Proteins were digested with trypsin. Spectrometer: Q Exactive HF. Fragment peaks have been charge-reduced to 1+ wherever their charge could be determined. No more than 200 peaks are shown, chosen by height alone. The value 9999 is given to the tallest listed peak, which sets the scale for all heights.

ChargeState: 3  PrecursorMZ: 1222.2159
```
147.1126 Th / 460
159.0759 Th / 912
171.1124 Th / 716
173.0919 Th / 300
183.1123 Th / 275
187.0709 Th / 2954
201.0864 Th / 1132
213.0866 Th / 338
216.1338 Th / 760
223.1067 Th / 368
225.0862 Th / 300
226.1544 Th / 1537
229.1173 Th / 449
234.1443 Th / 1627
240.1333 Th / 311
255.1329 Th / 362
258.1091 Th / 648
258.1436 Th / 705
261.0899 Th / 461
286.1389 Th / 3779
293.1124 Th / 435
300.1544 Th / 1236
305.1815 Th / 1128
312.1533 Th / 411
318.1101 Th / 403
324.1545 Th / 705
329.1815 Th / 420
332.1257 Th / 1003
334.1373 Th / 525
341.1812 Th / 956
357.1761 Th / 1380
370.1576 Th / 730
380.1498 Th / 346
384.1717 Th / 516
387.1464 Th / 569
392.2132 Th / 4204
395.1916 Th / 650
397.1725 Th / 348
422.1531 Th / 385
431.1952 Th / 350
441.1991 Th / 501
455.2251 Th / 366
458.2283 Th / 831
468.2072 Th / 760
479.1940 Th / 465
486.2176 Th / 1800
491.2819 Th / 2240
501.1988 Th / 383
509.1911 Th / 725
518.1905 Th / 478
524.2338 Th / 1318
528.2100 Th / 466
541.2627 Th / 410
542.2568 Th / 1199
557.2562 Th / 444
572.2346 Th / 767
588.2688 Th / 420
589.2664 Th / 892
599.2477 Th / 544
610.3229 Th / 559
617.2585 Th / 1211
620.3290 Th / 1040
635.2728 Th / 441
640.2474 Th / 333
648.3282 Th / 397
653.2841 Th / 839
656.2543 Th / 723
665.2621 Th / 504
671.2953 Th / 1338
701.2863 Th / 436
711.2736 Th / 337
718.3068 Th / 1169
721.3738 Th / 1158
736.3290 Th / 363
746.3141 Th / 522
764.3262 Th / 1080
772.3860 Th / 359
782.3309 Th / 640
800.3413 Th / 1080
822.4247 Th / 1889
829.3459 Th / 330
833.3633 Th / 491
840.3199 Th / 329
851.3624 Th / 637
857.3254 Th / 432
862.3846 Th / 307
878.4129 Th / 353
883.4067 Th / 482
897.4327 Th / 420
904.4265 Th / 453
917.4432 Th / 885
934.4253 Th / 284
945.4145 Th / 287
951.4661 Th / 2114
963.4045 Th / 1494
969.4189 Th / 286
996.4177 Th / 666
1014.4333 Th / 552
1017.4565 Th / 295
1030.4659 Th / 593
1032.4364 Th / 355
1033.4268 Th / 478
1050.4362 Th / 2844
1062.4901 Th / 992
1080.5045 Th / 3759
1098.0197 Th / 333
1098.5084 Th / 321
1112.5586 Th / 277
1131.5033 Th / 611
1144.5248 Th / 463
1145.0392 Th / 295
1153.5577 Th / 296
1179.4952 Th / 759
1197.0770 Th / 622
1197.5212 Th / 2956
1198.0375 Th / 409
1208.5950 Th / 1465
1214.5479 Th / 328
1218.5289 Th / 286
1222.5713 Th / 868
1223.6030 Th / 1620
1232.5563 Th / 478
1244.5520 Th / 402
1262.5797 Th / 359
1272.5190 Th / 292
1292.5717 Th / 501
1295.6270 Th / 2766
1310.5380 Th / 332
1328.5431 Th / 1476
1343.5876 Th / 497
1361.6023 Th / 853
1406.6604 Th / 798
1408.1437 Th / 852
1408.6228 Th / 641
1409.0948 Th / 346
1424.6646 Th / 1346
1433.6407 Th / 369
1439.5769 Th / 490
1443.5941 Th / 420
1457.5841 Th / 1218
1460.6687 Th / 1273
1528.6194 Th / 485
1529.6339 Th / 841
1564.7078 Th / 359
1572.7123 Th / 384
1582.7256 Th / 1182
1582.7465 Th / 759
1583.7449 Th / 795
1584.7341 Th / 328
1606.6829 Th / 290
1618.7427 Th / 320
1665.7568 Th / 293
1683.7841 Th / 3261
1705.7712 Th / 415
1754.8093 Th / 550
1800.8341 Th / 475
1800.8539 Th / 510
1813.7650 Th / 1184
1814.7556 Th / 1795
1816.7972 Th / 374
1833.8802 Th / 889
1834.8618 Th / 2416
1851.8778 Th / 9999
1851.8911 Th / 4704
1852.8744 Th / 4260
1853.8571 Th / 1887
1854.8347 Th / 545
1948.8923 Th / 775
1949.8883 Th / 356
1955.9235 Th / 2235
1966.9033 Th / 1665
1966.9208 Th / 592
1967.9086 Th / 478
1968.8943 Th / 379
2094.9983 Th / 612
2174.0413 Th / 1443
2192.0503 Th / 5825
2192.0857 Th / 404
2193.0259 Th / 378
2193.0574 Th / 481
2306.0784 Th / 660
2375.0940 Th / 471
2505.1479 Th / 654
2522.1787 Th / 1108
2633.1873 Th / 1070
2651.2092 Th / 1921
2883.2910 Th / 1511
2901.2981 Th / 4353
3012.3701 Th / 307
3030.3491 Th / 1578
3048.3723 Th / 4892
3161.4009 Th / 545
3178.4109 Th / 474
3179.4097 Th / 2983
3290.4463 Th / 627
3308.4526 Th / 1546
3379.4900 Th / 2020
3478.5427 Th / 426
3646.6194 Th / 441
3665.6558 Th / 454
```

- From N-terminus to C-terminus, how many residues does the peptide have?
  Residues: 34.

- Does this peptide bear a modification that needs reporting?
  None.

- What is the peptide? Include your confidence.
  GEVAEMFSYEESNPKDPATGTESKEETTEVSASK (prob. 99%)

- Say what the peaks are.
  {"147.11": "y1", "234.14": "y2", "305.18": "y3", "392.21": "y4", "491.28": "y5", "620.33": "y6", "721.37": "y7", "822.42": "y8", "951.47": "y9", "1080.50": "y10", "1208.60": "y11", "1295.63": "y12", "1424.66": "y13", "1582.75": "y15", "1683.78": "y16", "1851.88": "y18", "1966.90": "y19", "2095.00": "y20", "2192.05": "y21", "2306.08": "y22", "1153.56": "y22++", "1197.08": "y23++", "2522.18": "y24", "2651.21": "y25", "2901.30": "y27", "3048.37": "y28", "3179.41": "y29", "3308.45": "y30", "3379.49": "y31", "3478.54": "y32", "187.07": "b2", "286.14": "b3", "357.18": "b4", "486.22": "b5", "617.26": "b6", "764.33": "b7", "851.36": "b8", "1813.77": "b16", "216.13": "y2-H2O", "1062.49": "y10-H2O", "1406.66": "y13-H2O", "1833.88": "y18-H2O", "1834.86": "y18-NH3", "917.44": "y18-H2O++", "1948.89": "y19-H2O", "2174.04": "y21-H2O", "2505.15": "y24-NH3", "2633.19": "y25-H2O", "2883.29": "y27-H2O", "3030.35": "y28-H2O", "3161.40": "y29-H2O", "3290.45": "y30-H2O", "468.21": "b5-H2O", "599.25": "b6-H2O", "746.31": "b7-H2O", "996.42": "b9-H2O", "1033.43": "b19-NH3++", "159.08": "a2", "258.14": "a3", "329.18": "a4", "589.27": "a6", "736.33": "a7", "171.11": "int VA", "173.09": "int AT", "201.09": "int AE", "213.09": "int DP", "226.15": "int PK", "229.12": "int EV", "261.09": "int EM", "293.11": "int YE", "300.15": "int EVA", "332.13": "int AEM", "341.18": "int PKD", "422.15": "int YEE", "431.20": "int VAEM", "455.23": "int NPKD", "479.19": "int AEMF", "557.26": "int PATGTE", "1583.74": "y15 isotope", "1814.76": "b16 isotope", "1852.87": "y18 isotope", "1949.89": "y19-H2O isotope", "1967.91": "y19 isotope", "2193.06": "y21 isotope"}

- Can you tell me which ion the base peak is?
  m/z 1851.8778 corresponds to y18, i.e. the last 18 residues (PATGTESKEETTEVSASK), charge 1+.

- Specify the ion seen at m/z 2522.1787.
  The identity of the m/z 2522.1787 peak is y24: the last 24 residues (ESNPKDPATGTESKEETTEVSASK), charge 1+.

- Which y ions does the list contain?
  y1, y2, y3, y4, y5, y6, y7, y8, y9, y10, y11, y12, y13, y15, y16, y18, y19, y20, y21, y22, y23, y24, y25, y27, y28, y29, y30, y31 and y32.

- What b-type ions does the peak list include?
  b2, b3, b4, b5, b6, b7, b8 and b16.